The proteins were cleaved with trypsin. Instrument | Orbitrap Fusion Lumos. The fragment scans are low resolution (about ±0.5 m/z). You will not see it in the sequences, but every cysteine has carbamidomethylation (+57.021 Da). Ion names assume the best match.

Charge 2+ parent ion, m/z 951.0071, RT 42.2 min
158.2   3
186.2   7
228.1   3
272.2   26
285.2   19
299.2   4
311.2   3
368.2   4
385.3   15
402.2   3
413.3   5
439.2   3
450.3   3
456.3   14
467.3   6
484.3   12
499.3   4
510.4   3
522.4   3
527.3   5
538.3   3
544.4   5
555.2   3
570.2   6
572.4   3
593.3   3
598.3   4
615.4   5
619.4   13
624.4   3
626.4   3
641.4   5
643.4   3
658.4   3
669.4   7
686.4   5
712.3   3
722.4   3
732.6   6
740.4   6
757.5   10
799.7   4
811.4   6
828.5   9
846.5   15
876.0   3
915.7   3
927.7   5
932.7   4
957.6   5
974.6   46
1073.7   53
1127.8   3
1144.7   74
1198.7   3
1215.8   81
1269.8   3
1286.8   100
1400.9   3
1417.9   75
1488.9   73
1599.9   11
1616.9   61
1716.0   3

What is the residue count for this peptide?
It has 18 residues.

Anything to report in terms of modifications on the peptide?
None.

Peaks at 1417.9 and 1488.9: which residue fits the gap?
Measured gap 71.0 versus residue mass 71.0: a match to alanine (A).

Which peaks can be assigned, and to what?
m/z 186.2: b2
m/z 272.2: y2
m/z 285.2: b3
m/z 368.2: y3-NH3
m/z 385.3: y3
m/z 413.3: b4
m/z 456.3: y4 or a5
m/z 467.3: b5-NH3
m/z 484.3: b5
m/z 598.3: b6-NH3
m/z 615.4: b6
m/z 619.4: y5
m/z 658.4: a7
m/z 669.4: b7-NH3
m/z 686.4: b7
m/z 732.6: y6
m/z 740.4: b8-NH3
m/z 757.5: b8
m/z 811.4: b9-NH3
m/z 828.5: b9
m/z 846.5: y7
m/z 927.7: b10
m/z 957.6: y8-NH3
m/z 974.6: y8
m/z 1073.7: y9
m/z 1127.8: y10-NH3
m/z 1144.7: y10
m/z 1198.7: y11-NH3
m/z 1215.8: y11
m/z 1269.8: y12-NH3
m/z 1286.8: y12
m/z 1400.9: y13-NH3
m/z 1417.9: y13
m/z 1488.9: y14
m/z 1599.9: y15-NH3
m/z 1616.9: y15
m/z 1716.0: y16

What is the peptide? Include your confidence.
* NAVQAMAAAVQNLYAIPR	confident

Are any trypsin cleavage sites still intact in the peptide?
None.

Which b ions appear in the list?
b2, b3, b4, b5, b6, b7, b8, b9 and b10.